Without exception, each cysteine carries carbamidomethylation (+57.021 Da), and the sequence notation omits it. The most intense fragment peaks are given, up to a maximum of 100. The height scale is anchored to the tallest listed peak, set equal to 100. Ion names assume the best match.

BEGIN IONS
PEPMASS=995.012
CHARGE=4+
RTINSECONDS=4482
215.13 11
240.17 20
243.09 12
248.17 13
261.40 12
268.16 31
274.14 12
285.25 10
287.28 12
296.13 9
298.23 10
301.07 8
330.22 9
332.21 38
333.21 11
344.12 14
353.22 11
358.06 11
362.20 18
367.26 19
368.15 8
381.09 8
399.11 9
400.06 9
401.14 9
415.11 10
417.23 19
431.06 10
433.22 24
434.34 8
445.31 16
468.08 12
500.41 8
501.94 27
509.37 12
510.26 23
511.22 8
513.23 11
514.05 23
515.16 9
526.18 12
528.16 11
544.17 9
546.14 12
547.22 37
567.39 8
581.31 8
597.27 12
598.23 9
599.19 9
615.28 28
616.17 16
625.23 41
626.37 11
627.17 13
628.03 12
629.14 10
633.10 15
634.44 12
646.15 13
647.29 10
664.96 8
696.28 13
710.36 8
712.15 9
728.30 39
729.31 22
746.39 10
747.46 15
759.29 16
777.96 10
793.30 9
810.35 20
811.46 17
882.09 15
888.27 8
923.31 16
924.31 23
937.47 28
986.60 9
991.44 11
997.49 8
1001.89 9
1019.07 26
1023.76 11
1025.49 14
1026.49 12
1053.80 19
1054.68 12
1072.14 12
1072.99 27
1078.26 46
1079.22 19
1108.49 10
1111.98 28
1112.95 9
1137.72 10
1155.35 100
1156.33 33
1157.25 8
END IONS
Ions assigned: 1155.35 is y20++, 1078.26 is y29+++, 728.30 is b7-H2O, 332.21 is b3, 547.22 is y5, 433.22 is y4, 729.31 is b7-H2O 13C, 362.20 is y3, 445.31 is b4, 759.29 is y7, 1025.49 is y9, 248.17 is y2, 646.15 is y6, 1026.49 is y9 13C, 746.39 is b7, 434.34 is y4 13C, 888.27 is y8
Interpretation: IAFLTSIPGILEDANLSDAYIEESFLEHELVNANTK
Assignment confidence: almost certain
Mods: none
Molecular formula: C179H278N42O60
Monoisotopic mass: 3975.9993 Da
Explained intensity: 27%
Backbone bonds with an ion: 12 of 35
Protein's organism: Bacillus subtilis

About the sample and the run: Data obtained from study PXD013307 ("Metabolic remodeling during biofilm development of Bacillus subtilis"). Sample origin: Bacillus subtilis subsp. subtilis NCIB 3610 = ATCC 6051 = DSM 10. Conditions of this sample: strain: NCIB 3610; material: pellicle biofilm cells; time: 32 h. The peptides come from proteins digested with trypsin. Ions fragmented via HCD. Fragment masses are of low resolution, good to about 0.5 m/z.